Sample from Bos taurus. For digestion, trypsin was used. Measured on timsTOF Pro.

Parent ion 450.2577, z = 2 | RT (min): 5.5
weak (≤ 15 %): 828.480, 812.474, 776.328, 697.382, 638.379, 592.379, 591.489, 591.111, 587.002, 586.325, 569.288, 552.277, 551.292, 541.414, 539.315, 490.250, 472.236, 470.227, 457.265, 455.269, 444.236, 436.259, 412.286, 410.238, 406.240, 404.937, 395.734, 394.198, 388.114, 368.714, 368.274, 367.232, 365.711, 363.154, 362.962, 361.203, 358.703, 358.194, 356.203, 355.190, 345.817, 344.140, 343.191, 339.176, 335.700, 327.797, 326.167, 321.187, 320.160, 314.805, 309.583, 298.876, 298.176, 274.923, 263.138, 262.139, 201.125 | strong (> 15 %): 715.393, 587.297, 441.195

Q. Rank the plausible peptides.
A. {"ALKPEVDK": "99%"}

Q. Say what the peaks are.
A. 262.139: y2 | 326.167: PEV internal | 343.191: y3-H2O | 344.140: EVD internal | 358.194: y6++ | 361.203: y3 | 441.195: PEVD internal | 472.236: y4-H2O | 490.250: y4 | 539.315: b5 | 569.288: y5-H2O | 587.297: y5 | 638.379: b6 | 697.382: y6-H2O | 715.393: y6 | 828.480: y7

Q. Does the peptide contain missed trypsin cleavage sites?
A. Missed cleavages: none.

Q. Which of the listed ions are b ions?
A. b5 and b6.

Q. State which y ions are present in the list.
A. y2, y3, y4, y5, y6 and y7.

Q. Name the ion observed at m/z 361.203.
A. The signal at m/z 361.203 is annotated y3: the last 3 residues (VDK), charge 1+.